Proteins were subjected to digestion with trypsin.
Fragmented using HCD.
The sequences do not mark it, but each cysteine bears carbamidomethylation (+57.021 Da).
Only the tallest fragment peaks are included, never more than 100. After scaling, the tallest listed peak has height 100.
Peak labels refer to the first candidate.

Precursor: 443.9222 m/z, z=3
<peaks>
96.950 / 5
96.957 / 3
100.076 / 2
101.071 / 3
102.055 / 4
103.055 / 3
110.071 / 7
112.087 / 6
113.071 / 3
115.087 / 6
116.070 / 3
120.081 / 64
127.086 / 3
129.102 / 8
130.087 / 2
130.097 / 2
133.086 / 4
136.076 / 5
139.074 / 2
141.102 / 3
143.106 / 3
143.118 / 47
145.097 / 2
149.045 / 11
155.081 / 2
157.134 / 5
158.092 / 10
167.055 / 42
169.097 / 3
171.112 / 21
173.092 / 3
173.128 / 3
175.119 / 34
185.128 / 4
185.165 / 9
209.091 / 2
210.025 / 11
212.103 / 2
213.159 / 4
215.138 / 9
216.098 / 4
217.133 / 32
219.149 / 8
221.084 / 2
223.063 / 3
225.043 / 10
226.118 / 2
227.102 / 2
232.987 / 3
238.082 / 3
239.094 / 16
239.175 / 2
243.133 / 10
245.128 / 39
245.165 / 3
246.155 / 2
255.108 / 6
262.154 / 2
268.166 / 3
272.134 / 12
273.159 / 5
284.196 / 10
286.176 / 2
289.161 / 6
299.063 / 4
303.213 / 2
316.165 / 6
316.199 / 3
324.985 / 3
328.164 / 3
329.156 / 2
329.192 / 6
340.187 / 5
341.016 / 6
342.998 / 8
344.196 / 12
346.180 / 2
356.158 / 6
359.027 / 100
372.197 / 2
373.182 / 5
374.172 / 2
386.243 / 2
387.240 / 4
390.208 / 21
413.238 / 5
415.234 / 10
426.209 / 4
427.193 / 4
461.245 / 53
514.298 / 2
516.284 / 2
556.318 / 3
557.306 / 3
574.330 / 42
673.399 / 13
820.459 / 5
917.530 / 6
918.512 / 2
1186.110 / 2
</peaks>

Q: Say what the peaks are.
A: 102.055 (imm(E)); 112.087 (imm(R-NH3)); 120.081 (imm(F)); 143.118 (a2); 158.092 (y1-NH3); 171.112 (b2); 175.119 (y1); 268.166 (internal IAT-H2O); 272.134 (y2-NH3); 284.196 (b3); 286.176 (internal IAT); 289.161 (y2); 340.187 (internal IEP); 344.196 (internal PFV); 356.158 (internal EPF-H2O); 372.197 (y3-H2O); 373.182 (y3-NH3); 374.172 (internal EPF); 390.208 (y3); 413.238 (b4); 461.245 (y4); 556.318 (y5-H2O); 557.306 (y5-NH3); 574.330 (y5); 673.399 (y6); 820.459 (y7)

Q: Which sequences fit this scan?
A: {"AVIEPFVIATNR": 0.99}